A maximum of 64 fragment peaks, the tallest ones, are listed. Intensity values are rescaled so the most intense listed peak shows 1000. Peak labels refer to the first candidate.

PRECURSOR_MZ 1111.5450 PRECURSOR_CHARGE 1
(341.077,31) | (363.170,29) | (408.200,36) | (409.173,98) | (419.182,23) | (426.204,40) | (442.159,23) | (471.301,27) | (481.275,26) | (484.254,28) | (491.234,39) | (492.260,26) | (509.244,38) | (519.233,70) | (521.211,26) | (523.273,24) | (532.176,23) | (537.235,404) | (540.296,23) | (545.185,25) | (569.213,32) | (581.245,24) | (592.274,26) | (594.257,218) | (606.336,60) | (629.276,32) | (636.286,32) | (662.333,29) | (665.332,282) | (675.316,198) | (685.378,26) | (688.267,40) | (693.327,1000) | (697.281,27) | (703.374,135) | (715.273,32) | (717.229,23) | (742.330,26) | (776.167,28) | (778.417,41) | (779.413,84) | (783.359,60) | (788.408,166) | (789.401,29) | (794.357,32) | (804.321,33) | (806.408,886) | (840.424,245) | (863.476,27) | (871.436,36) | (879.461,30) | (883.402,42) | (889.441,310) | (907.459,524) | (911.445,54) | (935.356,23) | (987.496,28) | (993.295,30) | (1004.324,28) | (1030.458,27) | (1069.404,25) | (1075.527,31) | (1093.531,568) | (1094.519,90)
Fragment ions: 703.374 = y6, 840.424 = y7, 911.445 = y8, 409.173 = b4, 537.235 = b5, 594.257 = b6, 693.327 = b7, 806.408 = b8, 907.459 = b9, 685.378 = y6-H2O, 519.233 = b5-H2O, 675.316 = b7-H2O, 788.408 = b8-H2O, 789.401 = b8-NH3, 889.441 = b9-H2O, 509.244 = a5, 665.332 = a7, 778.417 = a8, 879.461 = a9, 1093.531 = p-H2O, 1094.519 = p-NH3, 408.200 = int. AAHQ
Call: EAAHQGVITW
Confidence: 0.99
PTMs: none | Chemical formula: C50H74N14O15 | Error: -7.3 ppm | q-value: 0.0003 | Source protein: Receptor-type tyrosine-protein phosphatase C (PTPRC, P08575) | Location: 403-412 | Order not shown by the fragments: E1-A2

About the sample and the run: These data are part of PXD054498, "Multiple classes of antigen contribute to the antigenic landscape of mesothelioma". The sample derives from Homo sapiens. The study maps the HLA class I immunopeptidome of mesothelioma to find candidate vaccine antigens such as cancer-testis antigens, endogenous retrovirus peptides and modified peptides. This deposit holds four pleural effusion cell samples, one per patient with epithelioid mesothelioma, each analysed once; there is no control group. Experimental condition: material: pleural effusion cells; clinical group: epithelioid malignant pleural mesothelioma; extract: HLA class I peptides (W6/32 immunoprecipitation). Measurement was carried out with no protease digestion. Instrument: Bruker Daltonics timsTOF series.